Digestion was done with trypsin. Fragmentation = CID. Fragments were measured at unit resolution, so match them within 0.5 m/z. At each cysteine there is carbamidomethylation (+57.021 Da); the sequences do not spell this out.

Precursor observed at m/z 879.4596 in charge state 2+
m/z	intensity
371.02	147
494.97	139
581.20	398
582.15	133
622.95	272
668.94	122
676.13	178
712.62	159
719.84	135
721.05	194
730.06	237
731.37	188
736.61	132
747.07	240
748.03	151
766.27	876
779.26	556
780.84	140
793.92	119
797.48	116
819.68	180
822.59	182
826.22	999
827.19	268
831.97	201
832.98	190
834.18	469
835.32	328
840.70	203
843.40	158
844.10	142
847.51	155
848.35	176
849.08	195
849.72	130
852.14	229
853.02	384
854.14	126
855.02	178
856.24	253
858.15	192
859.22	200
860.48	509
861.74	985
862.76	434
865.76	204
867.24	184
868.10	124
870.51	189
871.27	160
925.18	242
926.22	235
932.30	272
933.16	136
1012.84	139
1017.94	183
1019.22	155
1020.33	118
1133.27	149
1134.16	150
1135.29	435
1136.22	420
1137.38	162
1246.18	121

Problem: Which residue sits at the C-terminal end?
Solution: Arginine (R)

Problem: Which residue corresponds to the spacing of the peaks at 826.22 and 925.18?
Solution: Between the peaks lies a gap of 98.96, matching valine (V), for which the residue mass is 99.07.

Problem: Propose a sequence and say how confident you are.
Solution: YSDEQPLVSSAPLPVR, 98%

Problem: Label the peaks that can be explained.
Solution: 371.02 [y3], 581.20 [y5], 826.22 [y8], 925.18 [y9], 1135.29 [y11], 494.97 [b4], 622.95 [b5], 932.30 [b8], 1019.22 [b9], 870.51 [precursor-H2O(2+)], 582.15 [y5+i], 827.19 [y8+i], 933.16 [b8+i], 1020.33 [b9+i]

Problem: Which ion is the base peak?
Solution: m/z 826.22, ion y8, the last 8 residues (SSAPLPVR), charge 1+.

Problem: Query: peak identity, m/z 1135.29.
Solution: The ion at m/z 1135.29 is y11, corresponding to the last 11 residues (PLVSSAPLPVR), charge 1+.